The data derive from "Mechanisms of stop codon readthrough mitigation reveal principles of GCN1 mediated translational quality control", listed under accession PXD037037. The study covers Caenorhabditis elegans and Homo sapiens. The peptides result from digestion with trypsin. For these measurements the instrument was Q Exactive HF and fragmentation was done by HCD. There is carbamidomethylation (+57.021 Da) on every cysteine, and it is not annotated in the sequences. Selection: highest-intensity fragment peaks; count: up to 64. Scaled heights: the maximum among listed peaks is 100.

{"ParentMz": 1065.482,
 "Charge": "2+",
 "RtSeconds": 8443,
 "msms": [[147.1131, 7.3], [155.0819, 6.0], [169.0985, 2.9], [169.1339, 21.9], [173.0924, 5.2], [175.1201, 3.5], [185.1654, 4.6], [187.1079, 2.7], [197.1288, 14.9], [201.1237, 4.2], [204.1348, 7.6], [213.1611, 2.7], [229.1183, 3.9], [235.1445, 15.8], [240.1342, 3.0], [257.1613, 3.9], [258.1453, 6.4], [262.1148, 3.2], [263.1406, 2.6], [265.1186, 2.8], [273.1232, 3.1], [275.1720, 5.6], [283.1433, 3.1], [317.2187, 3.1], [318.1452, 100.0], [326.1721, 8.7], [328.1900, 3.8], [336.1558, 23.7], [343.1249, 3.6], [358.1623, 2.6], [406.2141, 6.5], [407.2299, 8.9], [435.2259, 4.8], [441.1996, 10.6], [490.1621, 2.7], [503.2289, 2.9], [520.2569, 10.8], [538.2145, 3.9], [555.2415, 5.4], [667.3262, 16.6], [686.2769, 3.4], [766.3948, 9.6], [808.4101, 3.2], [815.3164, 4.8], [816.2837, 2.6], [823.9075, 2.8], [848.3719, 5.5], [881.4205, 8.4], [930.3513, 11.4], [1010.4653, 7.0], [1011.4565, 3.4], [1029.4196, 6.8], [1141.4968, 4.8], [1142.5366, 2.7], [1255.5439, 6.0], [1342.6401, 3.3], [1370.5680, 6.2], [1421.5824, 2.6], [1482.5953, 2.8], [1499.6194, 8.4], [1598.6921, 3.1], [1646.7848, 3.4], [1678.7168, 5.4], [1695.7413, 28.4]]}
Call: ATYVPVEDNMEDVFNMQK, 0.99
Modifications: none
Chemical formula: C92H140N22O32S2
Calculated mass: 2128.9445 Da
Matched intensity: 79%
Protein: ATP-dependent RNA helicase glh-1 (glh-1, P34689)
Residues: 294-311
Stretches of unproven order: A1-T2
Annotation: 147.11 y1+; 155.08 b2-H2O+; 169.13 int. VP-CO; 173.09 b2+; 197.13 int. VP; 201.12 int. VE-CO; 229.12 int. VE; 235.14 int. YV-CO; 257.16 y2-H2O+; 258.15 y2-NH3+; 263.14 int. YV; 265.12 int. TY; 275.17 y2+; 318.15 b3-H2O+; 326.17 int. PVE; 336.16 b3+; 406.21 y3+; 407.23 a4+; 435.23 b4+; 441.20 int. PVED; 490.16 int. EDNM; 503.23 y4-NH3+; 520.26 y4+; 555.24 int. PVEDN; 667.33 y5+; 766.39 y6+; 848.37 y14++; 881.42 y7+; 1010.47 y8+; 1141.50 y9+; 1255.54 y10+; 1370.57 y11+; 1482.60 y12-NH3+; 1499.62 y12+; 1598.69 y13+; 1678.72 y14-NH3+; 1695.74 y14+